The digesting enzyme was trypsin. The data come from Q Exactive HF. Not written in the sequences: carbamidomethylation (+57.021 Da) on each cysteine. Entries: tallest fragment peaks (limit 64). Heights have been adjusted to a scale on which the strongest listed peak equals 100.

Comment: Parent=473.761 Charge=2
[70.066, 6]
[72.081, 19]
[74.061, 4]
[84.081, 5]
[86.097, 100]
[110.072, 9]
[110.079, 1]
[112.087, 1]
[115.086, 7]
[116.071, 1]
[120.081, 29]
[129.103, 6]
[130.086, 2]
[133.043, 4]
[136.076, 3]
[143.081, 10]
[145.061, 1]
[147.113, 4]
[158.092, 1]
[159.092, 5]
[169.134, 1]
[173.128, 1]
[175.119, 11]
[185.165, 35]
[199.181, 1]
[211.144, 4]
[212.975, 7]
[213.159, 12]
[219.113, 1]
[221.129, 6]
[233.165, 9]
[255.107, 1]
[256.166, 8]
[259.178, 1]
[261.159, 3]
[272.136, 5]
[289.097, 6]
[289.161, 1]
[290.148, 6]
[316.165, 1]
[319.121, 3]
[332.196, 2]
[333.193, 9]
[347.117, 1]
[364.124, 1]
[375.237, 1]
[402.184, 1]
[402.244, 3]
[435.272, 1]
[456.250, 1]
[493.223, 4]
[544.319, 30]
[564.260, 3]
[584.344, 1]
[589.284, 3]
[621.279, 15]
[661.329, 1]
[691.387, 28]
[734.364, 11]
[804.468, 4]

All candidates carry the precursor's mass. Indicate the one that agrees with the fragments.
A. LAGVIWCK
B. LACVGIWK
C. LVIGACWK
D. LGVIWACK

C, peptide LVIGACWK.

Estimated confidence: 99%
Annotated peaks:
72.081	immonium V
84.081	immonium K-NH3
86.097	immonium L/I
129.103	y1-H2O
130.086	y1-NH3
133.043	immonium C(cam)
147.113	y1
159.092	immonium W
185.165	a2
213.159	b2
289.097	internal GAC
316.165	y2-NH3
319.121	internal CW-CO
333.193	y2
347.117	internal CW
402.184	internal IGAC
493.223	y3
564.260	y4
621.279	y5
734.364	y6